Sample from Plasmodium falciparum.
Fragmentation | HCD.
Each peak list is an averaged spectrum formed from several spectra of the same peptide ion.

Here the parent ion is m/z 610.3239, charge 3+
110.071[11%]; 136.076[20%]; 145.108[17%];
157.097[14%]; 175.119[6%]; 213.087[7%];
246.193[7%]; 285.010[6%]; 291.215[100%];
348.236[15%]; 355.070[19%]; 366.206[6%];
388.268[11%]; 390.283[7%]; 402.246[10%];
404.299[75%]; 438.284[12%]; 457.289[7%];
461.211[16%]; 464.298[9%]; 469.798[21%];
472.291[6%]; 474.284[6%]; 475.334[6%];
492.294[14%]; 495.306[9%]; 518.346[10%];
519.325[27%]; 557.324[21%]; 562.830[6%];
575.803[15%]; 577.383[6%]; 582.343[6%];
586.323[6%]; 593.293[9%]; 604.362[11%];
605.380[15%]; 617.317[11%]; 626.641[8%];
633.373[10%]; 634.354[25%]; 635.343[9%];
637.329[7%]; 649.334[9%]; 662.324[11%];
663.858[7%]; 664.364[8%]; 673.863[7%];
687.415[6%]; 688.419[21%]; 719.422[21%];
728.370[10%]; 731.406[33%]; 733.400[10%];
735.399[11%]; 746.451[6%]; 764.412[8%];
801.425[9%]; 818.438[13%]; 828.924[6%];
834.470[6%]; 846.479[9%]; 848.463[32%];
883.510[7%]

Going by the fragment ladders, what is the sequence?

The neutral mass of the precursor (m/z 610.3239, 3+) is 1827.950 Da.

y ladder as read from the C-terminus, with water plus a proton (19.018) as the base:
y1 291.215: +272.197 = K(+144.10)
y2 404.299: +113.084 = L/I
y3 519.325: +115.026 = D
y4 634.354: +115.029 = D
y5 731.406: +97.052 = P
y6 818.438: +87.032 = S
Delta (MH+ - last y): 1010.52 = an unresolved gap

We read the b series from the N-terminus, starting from a proton (1.007):
b ion 492.294: +491.287 = an unresolved gap
b ion 605.380: +113.086 = L/I
b ion 719.422: +114.042 = N
b ion 848.463: +129.041 = E

Joining the ladders at b 848.463 and y 818.438: 163.06 = Y

From these steps alone: [gap 491.287]LNEYSPDDLK[iTRAQ4plex]. Each L may be isoleucine.

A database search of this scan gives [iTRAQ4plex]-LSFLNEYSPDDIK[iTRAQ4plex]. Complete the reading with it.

Gap 491.287 -> [iTRAQ4plex]-LSF (491.287)
The whole peptide comes to 1827.950 Da, against 1827.950 measured.

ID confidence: 0.99
Fragment ions:
ion	m/z
y1	291.215
y2	404.299
y3	519.325
y4	634.354
y5	731.406
y5^2	366.206
y6	818.438
b3	492.294
b4	605.380
b5	719.422
b6	848.463
b3-H2O	474.284
a3	464.298
a4	577.383
internal PD	213.087
immonium Y	136.076
whole tag	145.108